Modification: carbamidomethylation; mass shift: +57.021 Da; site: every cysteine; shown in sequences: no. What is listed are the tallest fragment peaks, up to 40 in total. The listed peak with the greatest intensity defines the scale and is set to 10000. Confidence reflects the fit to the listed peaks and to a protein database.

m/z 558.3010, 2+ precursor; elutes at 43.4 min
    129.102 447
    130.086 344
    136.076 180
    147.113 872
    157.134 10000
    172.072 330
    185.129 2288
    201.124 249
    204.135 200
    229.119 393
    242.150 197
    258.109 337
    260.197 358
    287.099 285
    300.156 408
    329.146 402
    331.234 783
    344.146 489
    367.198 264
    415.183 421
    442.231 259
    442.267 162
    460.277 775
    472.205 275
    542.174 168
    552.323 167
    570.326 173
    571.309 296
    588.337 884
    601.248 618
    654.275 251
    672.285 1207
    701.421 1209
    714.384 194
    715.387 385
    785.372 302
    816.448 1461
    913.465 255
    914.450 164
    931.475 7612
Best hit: AIDDLQEAIK
How sure: confident
Modified residues: none; Chemical formula: C48H82N12O18; Bonds covered: 8 of 9; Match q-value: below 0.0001; From protein: Nucleotide-binding protein SMUL_0145 (SMUL_0145, A0AA86E162); Location: 139-148; Taxon: Sulfurospirillum multivorans; Neutral mass: 1114.587 Da; Order not fixed by the main ion series: A1-I2
Annotated peaks:
147.113	y1
260.197	y2
331.234	y3
460.277	y4
588.337	y5
701.421	y6
816.448	y7
931.475	y8
185.129	b2
300.156	b3
415.183	b4
785.372	b7
129.102	y1-H2O
130.086	y1-NH3
442.267	y4-H2O
570.326	y5-H2O
571.309	y5-NH3
913.465	y8-H2O
914.450	y8-NH3
157.134	a2
201.124	int ID-CO
229.119	int ID
242.150	int LQ
258.109	int QE
329.146	int QEA
344.146	int IDD
442.231	int LQEA
472.205	int DDLQ

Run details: Species listed for the study: Sulfurospirillum multivorans and Sulfurospirillum cavolei NBRC 109482. The sample: material: cells; extract: crude extract, short SDS gel cleanup. Cleaved with trypsin. Acquired on Orbitrap Fusion with HCD.